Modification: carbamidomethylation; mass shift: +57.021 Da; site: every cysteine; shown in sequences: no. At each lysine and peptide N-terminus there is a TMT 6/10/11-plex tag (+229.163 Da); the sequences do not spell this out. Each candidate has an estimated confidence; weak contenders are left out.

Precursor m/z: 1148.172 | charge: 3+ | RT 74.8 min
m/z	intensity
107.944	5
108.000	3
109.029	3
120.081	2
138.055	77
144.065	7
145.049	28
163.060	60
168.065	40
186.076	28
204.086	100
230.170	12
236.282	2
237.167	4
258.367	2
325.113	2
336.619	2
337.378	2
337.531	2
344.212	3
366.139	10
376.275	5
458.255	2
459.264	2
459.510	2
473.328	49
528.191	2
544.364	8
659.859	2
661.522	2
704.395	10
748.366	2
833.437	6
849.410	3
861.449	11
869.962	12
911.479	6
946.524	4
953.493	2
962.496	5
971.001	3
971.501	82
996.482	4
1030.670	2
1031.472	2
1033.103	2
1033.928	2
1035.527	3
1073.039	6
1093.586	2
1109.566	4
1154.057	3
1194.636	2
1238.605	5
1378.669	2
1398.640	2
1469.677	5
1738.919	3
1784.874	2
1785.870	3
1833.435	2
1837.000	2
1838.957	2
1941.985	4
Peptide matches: no confident match

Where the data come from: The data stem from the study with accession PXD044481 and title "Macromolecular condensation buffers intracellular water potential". Sampled organism(s): Mus musculus. Experimental condition: material: primary lung fibroblasts; tmt channels: control, hypoosmotic, hyperosmotic, low temperature, high temperature (duplicates) mixed in one run. Cleavage enzyme: trypsin. MS instrument: Q Exactive | fragmentation: HCD.